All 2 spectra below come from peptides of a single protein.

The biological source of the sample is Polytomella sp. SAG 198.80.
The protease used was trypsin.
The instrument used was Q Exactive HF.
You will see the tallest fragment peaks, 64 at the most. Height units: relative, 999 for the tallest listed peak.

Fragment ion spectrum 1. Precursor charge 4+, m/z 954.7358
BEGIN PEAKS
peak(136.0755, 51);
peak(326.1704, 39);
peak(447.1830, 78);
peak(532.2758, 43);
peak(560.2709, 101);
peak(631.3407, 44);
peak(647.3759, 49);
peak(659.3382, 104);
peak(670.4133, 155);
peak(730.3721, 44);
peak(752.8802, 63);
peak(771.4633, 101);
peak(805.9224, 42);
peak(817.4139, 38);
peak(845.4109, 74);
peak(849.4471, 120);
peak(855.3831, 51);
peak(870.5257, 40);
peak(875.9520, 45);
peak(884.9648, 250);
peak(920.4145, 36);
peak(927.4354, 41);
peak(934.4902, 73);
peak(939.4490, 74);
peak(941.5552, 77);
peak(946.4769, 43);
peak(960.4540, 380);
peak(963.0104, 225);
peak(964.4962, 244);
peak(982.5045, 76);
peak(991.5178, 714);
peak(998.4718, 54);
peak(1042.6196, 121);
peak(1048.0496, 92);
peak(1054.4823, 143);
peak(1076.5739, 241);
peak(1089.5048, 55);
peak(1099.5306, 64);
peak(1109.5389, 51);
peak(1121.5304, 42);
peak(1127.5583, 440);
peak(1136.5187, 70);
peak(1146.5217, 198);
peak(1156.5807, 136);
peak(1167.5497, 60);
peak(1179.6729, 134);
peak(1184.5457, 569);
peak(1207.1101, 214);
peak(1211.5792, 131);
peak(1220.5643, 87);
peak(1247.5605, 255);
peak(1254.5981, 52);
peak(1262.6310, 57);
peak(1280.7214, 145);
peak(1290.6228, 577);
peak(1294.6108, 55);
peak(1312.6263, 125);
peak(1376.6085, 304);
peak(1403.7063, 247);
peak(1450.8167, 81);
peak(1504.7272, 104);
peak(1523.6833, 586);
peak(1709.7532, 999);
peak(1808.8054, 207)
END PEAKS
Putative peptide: KIELYSTEYYITC(+57.02)GLGGVASC(+57.02)GLTHTAVTPLDVVK - secure
Fragment assignments:
991.5178	y20++
1290.6228	b10
1127.5583	b9
884.9648	y17++
1403.7063	b11
964.4962	b8
1076.5739	y22++
963.0104	y19++
1207.1101	y24++
670.4133	y6
1280.7214	y12
1156.5807	y23++
1179.6729	y11
1042.6196	y10
849.4471	y16++
771.4633	y7
1048.0496	y21++
1450.8167	y14
941.5552	y9
982.5045	y20-H2O++
934.4902	y18++
752.8802	b12++
1262.6310	a10
136.0755	Y immonium
1109.5389	b9-H2O
647.3759	b5
875.9520	y17-H2O++
805.9224	y15++
870.5257	y8
326.1704	internal-PLD
Further peaks fit a co-eluting peptide: GLSYAPYADLVWFETGEPNMDEARK (3+, m/z 953.78): y8 960.4540, y10 1146.5217, y11 1247.5605, y12 1376.6085, y13 1523.6833, y14 1709.7532

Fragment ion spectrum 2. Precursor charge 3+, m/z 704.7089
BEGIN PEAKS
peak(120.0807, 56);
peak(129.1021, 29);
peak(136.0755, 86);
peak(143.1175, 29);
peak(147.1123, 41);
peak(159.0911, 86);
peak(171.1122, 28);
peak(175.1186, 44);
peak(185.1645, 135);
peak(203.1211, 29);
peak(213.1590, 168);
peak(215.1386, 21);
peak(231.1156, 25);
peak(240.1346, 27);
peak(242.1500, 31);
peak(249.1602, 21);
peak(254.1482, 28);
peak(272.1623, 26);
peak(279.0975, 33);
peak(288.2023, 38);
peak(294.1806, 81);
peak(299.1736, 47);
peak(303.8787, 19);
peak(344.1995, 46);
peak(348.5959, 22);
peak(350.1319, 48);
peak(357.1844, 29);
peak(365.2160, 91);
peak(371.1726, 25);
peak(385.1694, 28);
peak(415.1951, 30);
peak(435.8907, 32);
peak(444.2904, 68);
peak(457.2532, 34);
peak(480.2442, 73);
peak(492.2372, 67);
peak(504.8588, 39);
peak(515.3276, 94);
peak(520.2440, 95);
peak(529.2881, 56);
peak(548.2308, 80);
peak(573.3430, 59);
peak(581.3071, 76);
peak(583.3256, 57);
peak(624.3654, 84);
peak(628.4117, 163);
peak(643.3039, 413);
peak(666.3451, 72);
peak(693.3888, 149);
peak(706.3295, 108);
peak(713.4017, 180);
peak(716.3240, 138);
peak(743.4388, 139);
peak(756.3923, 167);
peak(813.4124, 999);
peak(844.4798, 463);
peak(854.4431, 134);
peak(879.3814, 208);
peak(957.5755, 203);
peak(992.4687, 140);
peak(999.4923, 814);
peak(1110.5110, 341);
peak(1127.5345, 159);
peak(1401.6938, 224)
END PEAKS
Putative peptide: IVMVGTLTGLQWGIYDAFK - secure
Fragment assignments:
813.4124	y7
999.4923	y8
643.3039	y5
213.1590	b2
756.3923	y6
185.1645	a2
365.2160	y3
136.0755	Y immonium
159.0911	W immonium
294.1806	y2
480.2442	y4
583.3256	b6-H2O
120.0807	F immonium
350.1319	internal-YDA
344.1995	b3
147.1123	y1
279.0975	internal-YD
242.1500	internal-LQ
203.1211	internal-VM-CO
129.1021	y1-H2O
143.1175	internal-GL-CO
254.1482	internal-GTL-H2O
171.1122	internal-GL
272.1623	internal-GTL
231.1156	internal-VM
215.1386	internal-TL

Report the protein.
Mitochondrial phosphate carrier protein (PPAR00522_LOCUS16904, A0A7S0V9K2, Polytomella parva).

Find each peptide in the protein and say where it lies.
KIELYSTEYYITCGLGGVASCGLTHTAVTPLDVVK (42-76), IVMVGTLTGLQWGIYDAFK (306-324).

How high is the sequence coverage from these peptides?
The protein has 340 residues and they cover 54 of them (16%).